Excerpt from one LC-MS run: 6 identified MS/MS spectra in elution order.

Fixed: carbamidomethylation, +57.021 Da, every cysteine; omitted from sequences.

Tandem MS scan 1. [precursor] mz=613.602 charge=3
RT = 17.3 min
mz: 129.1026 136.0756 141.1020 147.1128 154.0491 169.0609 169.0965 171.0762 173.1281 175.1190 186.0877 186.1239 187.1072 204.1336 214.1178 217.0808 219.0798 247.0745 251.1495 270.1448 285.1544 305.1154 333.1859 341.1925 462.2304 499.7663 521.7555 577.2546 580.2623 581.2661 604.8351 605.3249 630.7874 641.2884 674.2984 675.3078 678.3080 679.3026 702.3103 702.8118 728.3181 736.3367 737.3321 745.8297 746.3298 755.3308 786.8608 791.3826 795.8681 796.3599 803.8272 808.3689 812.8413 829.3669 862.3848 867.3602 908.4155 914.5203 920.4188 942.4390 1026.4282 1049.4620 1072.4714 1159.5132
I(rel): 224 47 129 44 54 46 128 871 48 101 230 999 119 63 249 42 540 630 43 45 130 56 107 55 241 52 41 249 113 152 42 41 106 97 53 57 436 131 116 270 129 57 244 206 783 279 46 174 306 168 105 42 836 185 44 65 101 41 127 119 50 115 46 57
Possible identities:
1) NVDCGDKEEITDEASR picked at isotope +1 - 0.99
Protein match: Chitin-binding type-2 domain-containing protein (PSYICH_LOCUS13953, A0A9P0GF50)
Peak identities: y1 at 175.1190; a2 at 186.1239; b2 at 214.1178; int TD at 217.0808; y3 at 333.1859; y4 at 462.2304; y5 at 577.2546; y12 2+ at 675.3078; y6 at 678.3080; y13-H2O 2+ at 746.3298; y13 2+ at 755.3308; y7 at 791.3826; y14-H2O 2+ at 803.8272; y14 2+ at 812.8413; y15 2+ at 862.3848; y8 at 920.4188; y9 at 1049.4620

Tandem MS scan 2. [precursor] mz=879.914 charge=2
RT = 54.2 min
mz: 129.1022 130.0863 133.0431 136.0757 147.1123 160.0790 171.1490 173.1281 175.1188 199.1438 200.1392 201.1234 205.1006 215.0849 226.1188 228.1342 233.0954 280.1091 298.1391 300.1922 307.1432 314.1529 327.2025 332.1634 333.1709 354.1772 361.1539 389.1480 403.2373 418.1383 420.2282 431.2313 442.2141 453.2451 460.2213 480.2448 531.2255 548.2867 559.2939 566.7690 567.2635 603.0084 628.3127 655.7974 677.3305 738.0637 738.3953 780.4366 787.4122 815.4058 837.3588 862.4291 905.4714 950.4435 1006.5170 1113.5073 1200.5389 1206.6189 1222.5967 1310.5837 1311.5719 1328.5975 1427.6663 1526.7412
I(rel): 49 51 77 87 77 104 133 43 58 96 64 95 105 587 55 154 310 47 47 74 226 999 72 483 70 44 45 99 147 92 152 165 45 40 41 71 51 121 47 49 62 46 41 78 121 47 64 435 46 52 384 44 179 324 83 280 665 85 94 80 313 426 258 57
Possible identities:
1) IDCFSETPSQIFGEK picked at isotope +1 - 0.85
Protein match: Nucleolar protein 56 (PSYICH_LOCUS4104, A0A9P0CQ90)
Peak identities: y1-H2O at 129.1022; y1-NH3 at 130.0863; Imm-C(cam) at 133.0431; y1 at 147.1123; a2 at 201.1234; a3 at 361.1539; b3 at 389.1480; y4 at 480.2448; y8 at 905.4714; y9 at 1006.5170; y11 at 1222.5967

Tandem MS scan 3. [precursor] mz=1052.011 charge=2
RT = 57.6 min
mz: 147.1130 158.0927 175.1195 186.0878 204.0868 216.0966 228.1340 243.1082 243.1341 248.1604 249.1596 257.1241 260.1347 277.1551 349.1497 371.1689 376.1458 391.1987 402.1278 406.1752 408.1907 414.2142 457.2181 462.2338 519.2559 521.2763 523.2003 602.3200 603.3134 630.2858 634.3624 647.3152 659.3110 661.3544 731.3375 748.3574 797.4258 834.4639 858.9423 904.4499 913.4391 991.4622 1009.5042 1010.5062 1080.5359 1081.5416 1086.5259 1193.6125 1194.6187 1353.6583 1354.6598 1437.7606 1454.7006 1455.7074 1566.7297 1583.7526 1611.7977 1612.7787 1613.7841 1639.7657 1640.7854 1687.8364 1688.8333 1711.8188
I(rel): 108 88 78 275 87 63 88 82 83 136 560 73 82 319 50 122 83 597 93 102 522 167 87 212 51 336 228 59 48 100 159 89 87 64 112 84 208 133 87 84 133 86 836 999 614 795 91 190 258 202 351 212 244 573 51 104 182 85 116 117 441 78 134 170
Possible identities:
1) YINAGQTCIAPDYLLCTK picked at isotope +2 - 0.98
Protein match: Aldehyde dehydrogenase (PSYICH_LOCUS11293, A0A9P0CZM6)
Peak identities: y1 at 147.1130; int NA-CO at 158.0927; int NA at 186.0878; int IN at 228.1340; int NAG at 243.1082; y2 at 248.1604; a2 at 249.1596; int AGQ at 257.1241; b2 at 277.1551; int NAGQ at 371.1689; b3 at 391.1987; y3 at 408.1907; b4 at 462.2338; b5 at 519.2559; y4 at 521.2763; int PDYLL at 602.3200; b6-NH3 at 630.2858; y5 at 634.3624; b6 at 647.3152; b7-NH3 at 731.3375; b7 at 748.3574; y6 at 797.4258; y8 at 1009.5042; y8 M+1 at 1010.5062; y9 at 1080.5359; y9 M+1 at 1081.5416; y10 at 1193.6125; y10 M+1 at 1194.6187; y11 at 1353.6583; y11 M+1 at 1354.6598; y12 at 1454.7006; y12 M+1 at 1455.7074; y14 at 1639.7657

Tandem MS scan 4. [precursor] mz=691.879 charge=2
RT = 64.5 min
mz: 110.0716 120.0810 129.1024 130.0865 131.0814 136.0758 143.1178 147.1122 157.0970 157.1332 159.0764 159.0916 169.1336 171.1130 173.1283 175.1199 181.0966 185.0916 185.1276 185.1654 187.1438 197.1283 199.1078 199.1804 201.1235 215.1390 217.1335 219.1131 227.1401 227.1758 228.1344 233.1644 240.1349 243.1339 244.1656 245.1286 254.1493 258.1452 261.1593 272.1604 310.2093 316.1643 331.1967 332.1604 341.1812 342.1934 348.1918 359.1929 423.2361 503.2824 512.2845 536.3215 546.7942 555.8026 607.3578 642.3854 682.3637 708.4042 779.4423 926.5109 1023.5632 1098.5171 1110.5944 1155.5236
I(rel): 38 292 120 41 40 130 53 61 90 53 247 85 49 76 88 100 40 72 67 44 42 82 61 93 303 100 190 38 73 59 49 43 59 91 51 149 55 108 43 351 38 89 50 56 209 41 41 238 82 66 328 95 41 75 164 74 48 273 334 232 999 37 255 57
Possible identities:
1) TGLSPFATALTFR picked at isotope +1 - 0.99
Protein match: FYVE-type domain-containing protein (PSYICH_LOCUS1145, A0A9P0CHZ5)
Peak identities: Imm-F at 120.0810; a2 at 131.0814; int GL-CO at 143.1178; int SP-CO at 157.0970; int AL-CO at 157.1332; b2 at 159.0764; int GL at 171.1130; int LS-CO at 173.1283; y1 at 175.1199; int SP at 185.0916; int AL at 185.1276; int LT-CO at 187.1438; int LT-H2O at 197.1283; int LS at 201.1235; int LT at 215.1390; int PF-CO at 217.1335; int FA at 219.1131; int GLS-H2O at 240.1349; a3 at 244.1656; int PF at 245.1286; b3-H2O at 254.1493; int GLS at 258.1452; b3 at 272.1604; int PFA at 316.1643; a4 at 331.1967; int SPF at 332.1604; b4-H2O at 341.1812; b4 at 359.1929; y3 at 423.2361; y9-H2O 2+ at 503.2824; y9 2+ at 512.2845; y4 at 536.3215; y10-H2O 2+ at 546.7942; y10 2+ at 555.8026; y5 at 607.3578; y6 at 708.4042; y7 at 779.4423; y8 at 926.5109; y9 at 1023.5632; y10 at 1110.5944

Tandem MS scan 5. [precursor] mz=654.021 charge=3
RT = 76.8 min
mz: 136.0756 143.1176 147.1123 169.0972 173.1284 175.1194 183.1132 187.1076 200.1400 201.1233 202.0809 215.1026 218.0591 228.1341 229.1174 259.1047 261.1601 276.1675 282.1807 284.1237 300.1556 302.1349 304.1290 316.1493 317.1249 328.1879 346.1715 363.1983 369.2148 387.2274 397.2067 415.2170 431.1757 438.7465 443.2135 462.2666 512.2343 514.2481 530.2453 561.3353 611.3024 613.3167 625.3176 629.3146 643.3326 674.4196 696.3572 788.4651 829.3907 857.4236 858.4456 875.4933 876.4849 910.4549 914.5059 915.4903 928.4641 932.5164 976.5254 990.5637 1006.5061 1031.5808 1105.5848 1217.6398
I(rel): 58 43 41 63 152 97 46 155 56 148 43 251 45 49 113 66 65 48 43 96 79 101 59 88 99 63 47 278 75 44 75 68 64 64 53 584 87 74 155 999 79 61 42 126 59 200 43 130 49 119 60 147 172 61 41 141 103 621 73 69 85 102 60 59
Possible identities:
1) VDSIDVLDAVGSNIVVSTR picked at isotope +1 - 0.99
Protein match: NADH-ubiquinone oxidoreductase 75 kDa subunit, mitochondrial (PSYICH_LOCUS8781, A0A9P0D0V9)
Peak identities: int SI-CO at 173.1284; y1 at 175.1194; int SI-H2O at 183.1132; a2 at 187.1076; int NI-CO at 200.1400; int SI at 201.1233; int SN at 202.0809; b2 at 215.1026; int NI at 228.1341; int ID at 229.1174; int GSN at 259.1047; y2 at 276.1675; b3-H2O at 284.1237; int LDA at 300.1556; b3 at 302.1349; int DSI at 316.1493; int IDV at 328.1879; y3-NH3 at 346.1715; y3 at 363.1983; b4-H2O at 397.2067; b4 at 415.2170; int DSID at 431.1757; int DVLD at 443.2135; y4 at 462.2666; b5-H2O at 512.2343; b5 at 530.2453; y5 at 561.3353; b6-H2O at 611.3024; b6 at 629.3146; y6 at 674.4196; y7 at 788.4651; b8 at 857.4236; y8 at 875.4933; b9-H2O at 910.4549; y9-H2O at 914.5059; y9-NH3 at 915.4903; b9 at 928.4641; y9 at 932.5164; y10 at 1031.5808; y12 at 1217.6398

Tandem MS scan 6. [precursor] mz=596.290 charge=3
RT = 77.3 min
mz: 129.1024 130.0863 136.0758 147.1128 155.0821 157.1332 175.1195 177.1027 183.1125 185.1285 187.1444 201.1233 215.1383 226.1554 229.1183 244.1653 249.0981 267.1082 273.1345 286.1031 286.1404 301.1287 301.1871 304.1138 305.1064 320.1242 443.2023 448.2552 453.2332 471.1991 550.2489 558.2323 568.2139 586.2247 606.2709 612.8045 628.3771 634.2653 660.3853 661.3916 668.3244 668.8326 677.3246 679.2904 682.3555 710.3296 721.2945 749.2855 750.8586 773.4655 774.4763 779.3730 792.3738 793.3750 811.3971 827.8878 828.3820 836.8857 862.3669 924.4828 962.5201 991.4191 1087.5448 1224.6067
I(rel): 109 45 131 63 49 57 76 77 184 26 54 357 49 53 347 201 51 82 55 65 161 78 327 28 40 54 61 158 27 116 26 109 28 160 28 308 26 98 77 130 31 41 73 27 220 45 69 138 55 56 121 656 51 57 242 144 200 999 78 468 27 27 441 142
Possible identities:
1) IDGFEHYLESFFGPK picked at isotope +1 - 0.99
Protein match: Vitellogenin domain-containing protein (PSYICH_LOCUS4632, A0A9P0G871)
Peak identities: y1-H2O at 129.1024; y1-NH3 at 130.0863; Imm-Y at 136.0758; y1 at 147.1128; int GP at 155.0821; a2 at 201.1233; y2-H2O at 226.1554; b2 at 229.1183; y2 at 244.1653; int EH-H2O at 249.0981; int EH at 267.1082; int HY-CO at 273.1345; b3 at 286.1404; int HY at 301.1287; y3 at 301.1871; int DGF at 320.1242; y4 at 448.2552; int GFEH at 471.1991; y10 2+ at 612.8045; y11-H2O 2+ at 668.3244; y11 2+ at 677.3246; y6 at 682.3555; y12 2+ at 750.8586; y13 2+ at 779.3730; y7 at 811.3971; y14-H2O 2+ at 827.8878; y14-H2O 2+ M+1 at 828.3820; y14 2+ at 836.8857; b7 at 862.3669; y8 at 924.4828; y9 at 1087.5448; y10 at 1224.6067

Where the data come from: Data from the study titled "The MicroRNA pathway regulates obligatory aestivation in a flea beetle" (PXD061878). The sample under study is from Psylliodes chrysocephalus. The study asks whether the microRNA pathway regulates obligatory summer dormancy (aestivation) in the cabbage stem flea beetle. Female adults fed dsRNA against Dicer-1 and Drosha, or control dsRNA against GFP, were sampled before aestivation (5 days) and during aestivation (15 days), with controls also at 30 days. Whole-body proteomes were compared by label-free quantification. Conditions of this sample: material: whole body, adult females (pool of 4). The proteins were cleaved with trypsin. The spectra come from Q Exactive, and fragmentation was by HCD.